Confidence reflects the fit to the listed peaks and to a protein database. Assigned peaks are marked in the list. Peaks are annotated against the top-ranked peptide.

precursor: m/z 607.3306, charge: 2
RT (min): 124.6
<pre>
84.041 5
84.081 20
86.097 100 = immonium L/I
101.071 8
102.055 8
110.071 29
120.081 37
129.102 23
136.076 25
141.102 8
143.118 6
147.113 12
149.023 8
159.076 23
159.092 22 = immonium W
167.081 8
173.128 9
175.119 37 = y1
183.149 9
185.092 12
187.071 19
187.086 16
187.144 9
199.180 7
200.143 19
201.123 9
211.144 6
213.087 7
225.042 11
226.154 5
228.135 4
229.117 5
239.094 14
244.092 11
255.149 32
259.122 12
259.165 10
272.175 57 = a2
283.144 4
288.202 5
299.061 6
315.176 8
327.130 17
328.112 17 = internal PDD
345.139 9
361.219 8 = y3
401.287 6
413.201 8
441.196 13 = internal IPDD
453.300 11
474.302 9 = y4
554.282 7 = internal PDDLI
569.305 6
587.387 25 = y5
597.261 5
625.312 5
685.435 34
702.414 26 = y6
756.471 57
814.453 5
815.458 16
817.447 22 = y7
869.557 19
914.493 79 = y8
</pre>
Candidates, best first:
1. WIPDDLIVSR | near certain
Modified residues: none
Elemental formula: C56H88N14O16
Calculated monoisotopic mass: 1212.6503 Da
Precursor mass error: -3.0 ppm
Explained intensity: 39%
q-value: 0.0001
Protein: Cytochrome c oxidase assembly protein COX15-like protein (A0A5K4FC44)
Probably mixed in: DAGTIAGLNILR, charge 2, m/z 607.35; its peaks: b2 187.071, b3 244.092, y2 288.202, b4 345.139, y3 401.287, y6 685.435, y7 756.471, y8 869.557

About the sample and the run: The sample was prepared from Schistosoma mansoni. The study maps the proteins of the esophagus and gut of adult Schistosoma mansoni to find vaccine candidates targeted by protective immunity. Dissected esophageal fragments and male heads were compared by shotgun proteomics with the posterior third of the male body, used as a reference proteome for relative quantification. Sample conditions: material: male head; time: adult, 45 days after mouse infection; sex: male. Digestion: trypsin.